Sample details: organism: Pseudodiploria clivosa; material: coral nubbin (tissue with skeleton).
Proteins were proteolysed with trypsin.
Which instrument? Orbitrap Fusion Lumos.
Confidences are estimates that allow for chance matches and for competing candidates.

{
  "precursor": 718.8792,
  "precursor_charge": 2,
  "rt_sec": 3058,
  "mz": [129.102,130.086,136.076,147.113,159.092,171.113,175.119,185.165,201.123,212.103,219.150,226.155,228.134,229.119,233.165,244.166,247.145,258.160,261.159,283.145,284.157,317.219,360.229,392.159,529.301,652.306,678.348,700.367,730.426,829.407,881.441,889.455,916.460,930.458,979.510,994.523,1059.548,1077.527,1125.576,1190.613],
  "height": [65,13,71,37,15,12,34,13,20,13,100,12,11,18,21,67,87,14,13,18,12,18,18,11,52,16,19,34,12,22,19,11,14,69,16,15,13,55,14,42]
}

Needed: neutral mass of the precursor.
Result 1435.744 Da; calc: (m/z − 1.00728) × 2.

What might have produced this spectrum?
FVLFTEGNPDGLK (99%)

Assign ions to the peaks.
129.102 (y1-H2O), 130.086 (y1-NH3), 147.113 (y1), 171.113 (GL internal), 212.103 (NP internal), 219.150 (a2), 233.165 (LF-CO internal), 247.145 (b2), 261.159 (LF internal), 317.219 (y3), 360.229 (b3), 529.301 (y5), 700.367 (y7), 829.407 (y8), 930.458 (y9), 1077.527 (y10), 1190.613 (y11)

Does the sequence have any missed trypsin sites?
No site was missed.

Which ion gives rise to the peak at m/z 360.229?
For m/z 360.229, the assignment is b3: the first 3 residues (FVL), charge 1+.

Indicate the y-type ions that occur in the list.
y1, y3, y5, y7, y8, y9, y10 and y11.